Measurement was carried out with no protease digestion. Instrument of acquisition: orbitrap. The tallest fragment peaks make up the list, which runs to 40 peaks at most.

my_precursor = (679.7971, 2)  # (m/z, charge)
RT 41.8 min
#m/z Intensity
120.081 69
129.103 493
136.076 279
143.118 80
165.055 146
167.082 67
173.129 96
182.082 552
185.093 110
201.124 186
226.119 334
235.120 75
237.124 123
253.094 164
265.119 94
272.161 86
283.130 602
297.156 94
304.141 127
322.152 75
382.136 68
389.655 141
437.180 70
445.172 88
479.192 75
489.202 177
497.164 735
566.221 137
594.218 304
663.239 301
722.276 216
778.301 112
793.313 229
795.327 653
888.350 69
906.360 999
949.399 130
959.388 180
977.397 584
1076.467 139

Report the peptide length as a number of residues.
Number of residues: 12.

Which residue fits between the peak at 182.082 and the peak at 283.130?
Taking the difference yields 101.048, in agreement with threonine (T), residue mass 101.048.

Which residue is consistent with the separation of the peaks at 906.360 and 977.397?
The residue mass of alanine (A) is 71.037, which matches the gap of 71.037.

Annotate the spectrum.
182.082 = y1, 283.130 = y2, 185.093 = b2, 322.152 = b3, 437.180 = b4, 566.221 = b5, 778.301 = b7, 389.655 = b7 2+, 906.360 = b8, 977.397 = b9, 489.202 = b9 2+, 1076.467 = b10, 265.119 = y2-H2O, 167.082 = b2-H2O, 304.141 = b3-H2O, 663.239 = b6-H2O, 888.350 = b8-H2O, 445.172 = b8-NH3 2+, 959.388 = b9-H2O, 949.399 = a9, 173.129 = internal VT-CO, 201.124 = internal VT, 226.119 = internal PQ, 235.120 = internal PH, 253.094 = internal HD, 272.161 = internal AVT, 297.156 = internal PQA, 382.136 = internal HDE, 479.192 = internal PHDE, 497.164 = internal HDED, 594.218 = internal PHDED, 136.076 = imm(Y)

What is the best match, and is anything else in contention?
SPHDEDPQAVTY (99%)

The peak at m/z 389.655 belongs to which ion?
The peak at m/z 389.655 is the ion b7 2+, which here means the first 7 residues (SPHDEDP), charge 2+.

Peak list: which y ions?
y1 and y2.

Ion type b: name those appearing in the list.
b2, b3, b4, b5, b7, b8, b9 and b10.

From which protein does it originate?
Leukocyte immunoglobulin-like receptor subfamily B member 1 (LILRB1, Q8NHL6), residues 551 to 562; the same sequence is also encoded elsewhere (other genes: 2).